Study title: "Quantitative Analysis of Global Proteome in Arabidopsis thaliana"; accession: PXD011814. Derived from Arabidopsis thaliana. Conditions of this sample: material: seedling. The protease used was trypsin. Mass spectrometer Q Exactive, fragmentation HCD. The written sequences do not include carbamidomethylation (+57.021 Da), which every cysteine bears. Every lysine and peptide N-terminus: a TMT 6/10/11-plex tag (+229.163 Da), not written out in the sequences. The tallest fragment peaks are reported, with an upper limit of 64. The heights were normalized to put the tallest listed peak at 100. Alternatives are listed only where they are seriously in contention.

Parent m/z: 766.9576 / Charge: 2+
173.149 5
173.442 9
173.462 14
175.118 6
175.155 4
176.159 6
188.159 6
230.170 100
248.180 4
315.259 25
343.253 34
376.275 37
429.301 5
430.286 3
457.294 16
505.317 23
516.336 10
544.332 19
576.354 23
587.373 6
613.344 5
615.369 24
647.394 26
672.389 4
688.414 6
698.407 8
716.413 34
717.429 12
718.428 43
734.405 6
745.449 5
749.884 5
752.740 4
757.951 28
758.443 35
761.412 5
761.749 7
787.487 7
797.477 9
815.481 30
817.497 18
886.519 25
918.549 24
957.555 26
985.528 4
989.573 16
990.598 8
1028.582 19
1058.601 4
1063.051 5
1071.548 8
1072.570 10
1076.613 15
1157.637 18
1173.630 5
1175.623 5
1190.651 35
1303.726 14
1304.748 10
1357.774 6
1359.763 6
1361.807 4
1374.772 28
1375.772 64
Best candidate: INSATVAAAEK (99%)
Modified residues: only the fixed ones; Monoisotopic mass: 1531.8976 Da; Bonds covered: 10 of 10; Measured neutral mass: 1531.901 Da; Order not shown by the fragments: none
Explained peaks:
230.170: tag ion
718.428: y5
376.275: y1
1190.651: y10
758.443: precursor-NH3²⁺
343.253: b1
716.413: b5
815.481: b6
757.951: precursor-H2O²⁺
957.555: b8
647.394: y4
886.519: b7
315.259: a1
918.549: y7
615.369: b4
576.354: y3
505.317: y2
544.332: b3
1028.582: b9
1157.637: b10
817.497: y6
989.573: y8
457.294: b2
1076.613: y9
516.336: a3
797.477: b6-H2O
698.407: b5-H2O
787.487: a6
587.373: a4
688.414: a5
429.301: a2
1173.630: y10-NH3
1058.601: y9-H2O